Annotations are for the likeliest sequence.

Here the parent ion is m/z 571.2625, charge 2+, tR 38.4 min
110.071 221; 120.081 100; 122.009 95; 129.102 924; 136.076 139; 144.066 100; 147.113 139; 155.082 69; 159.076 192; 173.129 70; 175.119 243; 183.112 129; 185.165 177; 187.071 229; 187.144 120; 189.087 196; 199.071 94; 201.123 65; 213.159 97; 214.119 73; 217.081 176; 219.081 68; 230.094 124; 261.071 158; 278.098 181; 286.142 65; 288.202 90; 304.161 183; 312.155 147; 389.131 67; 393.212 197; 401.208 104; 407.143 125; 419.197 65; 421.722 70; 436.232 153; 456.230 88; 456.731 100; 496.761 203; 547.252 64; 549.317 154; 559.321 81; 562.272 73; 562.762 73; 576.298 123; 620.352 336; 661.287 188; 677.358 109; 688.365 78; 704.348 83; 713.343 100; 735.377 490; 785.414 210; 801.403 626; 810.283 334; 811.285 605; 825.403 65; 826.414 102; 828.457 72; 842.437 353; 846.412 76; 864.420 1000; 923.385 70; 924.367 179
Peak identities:
- 864.420: y7
- 735.377: y6
- 620.352: y5
- 175.119: y1
- 496.761: y8^2
- 278.098: b2
- 261.071: b2-NH3
- 549.317: y4
- 436.232: y3
- 407.143: b3
- 120.081: Imm-F
- 122.009: a1
- 846.412: y7-H2O
- 389.131: b3-H2O
Sequence: C[Methylthio]KEDAIFNR
Estimated confidence: very strong, 99%
Modifications: methylthio (MMTS) blocking on C1
Monoisotopic mass: 1140.5056 Da
Mass error: +4.2 ppm
Backbone bonds with an ion: 7 of 8
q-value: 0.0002
Precursor neutral mass: 1140.510 Da
Order taken from the database: F7-N8

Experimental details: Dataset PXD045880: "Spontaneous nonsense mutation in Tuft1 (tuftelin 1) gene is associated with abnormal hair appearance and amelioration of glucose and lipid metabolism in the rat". The biological source of the sample is Rattus norvegicus. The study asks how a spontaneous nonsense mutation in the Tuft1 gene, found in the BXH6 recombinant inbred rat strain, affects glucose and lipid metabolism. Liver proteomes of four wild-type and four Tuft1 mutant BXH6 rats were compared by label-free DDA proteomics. Sample details: strain: BXH6 recombinant inbred; material: liver; genotype: wild type. Cleaved with trypsin. MS/MS on Orbitrap Exploris 480, fragmentation by HCD.